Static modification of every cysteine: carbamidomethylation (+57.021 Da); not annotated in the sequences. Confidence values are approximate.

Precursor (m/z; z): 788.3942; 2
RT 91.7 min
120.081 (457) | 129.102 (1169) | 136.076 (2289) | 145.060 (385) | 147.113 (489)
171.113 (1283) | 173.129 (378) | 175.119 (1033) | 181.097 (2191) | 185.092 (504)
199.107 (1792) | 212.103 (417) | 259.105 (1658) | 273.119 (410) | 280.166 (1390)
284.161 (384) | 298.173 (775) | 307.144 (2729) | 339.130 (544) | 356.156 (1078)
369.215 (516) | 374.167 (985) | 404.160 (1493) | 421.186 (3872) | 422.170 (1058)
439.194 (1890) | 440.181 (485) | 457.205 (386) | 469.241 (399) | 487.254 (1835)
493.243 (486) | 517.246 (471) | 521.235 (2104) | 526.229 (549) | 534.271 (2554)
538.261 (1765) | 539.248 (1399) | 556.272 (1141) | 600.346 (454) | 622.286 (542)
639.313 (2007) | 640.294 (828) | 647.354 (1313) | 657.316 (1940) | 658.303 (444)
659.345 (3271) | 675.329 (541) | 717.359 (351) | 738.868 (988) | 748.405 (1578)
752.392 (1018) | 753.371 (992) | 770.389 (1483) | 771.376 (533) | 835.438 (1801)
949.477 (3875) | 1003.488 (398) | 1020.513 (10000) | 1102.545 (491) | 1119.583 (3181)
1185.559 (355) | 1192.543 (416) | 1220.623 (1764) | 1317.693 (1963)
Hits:
* SGNPTVANSTLLNCK - 99%
PTMs: only the fixed ones
Elemental formula: C64H110N20O24S
Calculated mass: 1574.7723 Da
Matched intensity: 72%
Backbone bonds with an ion: 13 of 14
What each peak is:
120.081 (457) "unknown" | 129.102 (1169) "y1-H2O" | 136.076 (2289) "unknown" | 145.060 (385) "b2" | 147.113 (489) "y1"
171.113 (1283) "int(VA)" | 173.129 (378) "unknown" | 175.119 (1033) "unknown" | 181.097 (2191) "int(PT-H2O)" | 185.092 (504) "unknown"
199.107 (1792) "int(PT)" | 212.103 (417) "int(NP)" | 259.105 (1658) "b3" | 273.119 (410) "int(ANS)" | 280.166 (1390) "int(PTV-H2O)"
284.161 (384) "unknown" | 298.173 (775) "int(PTV)" | 307.144 (2729) "y2" | 339.130 (544) "b4-NH3" | 356.156 (1078) "b4"
369.215 (516) "int(PTVA)" | 374.167 (985) "int(ANST)" | 404.160 (1493) "y3-NH3" | 421.186 (3872) "y3" | 422.170 (1058) "unknown"
439.194 (1890) "b5-H2O" | 440.181 (485) "b5-NH3" | 457.205 (386) "b5" | 469.241 (399) "unknown" | 487.254 (1835) "unknown"
493.243 (486) "unknown" | 517.246 (471) "y4-NH3" | 521.235 (2104) "unknown" | 526.229 (549) "unknown" | 534.271 (2554) "y4"
538.261 (1765) "b6-H2O" | 539.248 (1399) "b6-NH3" | 556.272 (1141) "b6" | 600.346 (454) "unknown" | 622.286 (542) "unknown"
639.313 (2007) "unknown" | 640.294 (828) "unknown" | 647.354 (1313) "y5" | 657.316 (1940) "unknown" | 658.303 (444) "unknown"
659.345 (3271) "y12²⁺" | 675.329 (541) "unknown" | 717.359 (351) "unknown" | 738.868 (988) "unknown" | 748.405 (1578) "y6"
752.392 (1018) "unknown" | 753.371 (992) "unknown" | 770.389 (1483) "unknown" | 771.376 (533) "unknown" | 835.438 (1801) "y7"
949.477 (3875) "y8" | 1003.488 (398) "y9-NH3" | 1020.513 (10000) "y9" | 1102.545 (491) "y10-NH3" | 1119.583 (3181) "y10"
1185.559 (355) "unknown" | 1192.543 (416) "unknown" | 1220.623 (1764) "y11" | 1317.693 (1963) "y12"

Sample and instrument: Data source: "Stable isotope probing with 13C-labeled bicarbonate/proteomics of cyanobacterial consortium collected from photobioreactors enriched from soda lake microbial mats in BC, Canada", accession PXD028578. Source species: Phormidium sp. OSCR. Experimental condition: material: cell pellet; treatment: 13C-bicarbonate (2% 13C); setting: stirred photobioreactor, 16:8 h light:dark. Digestion protease: trypsin. For these measurements the instrument was Q Exactive and fragmentation was done by HCD.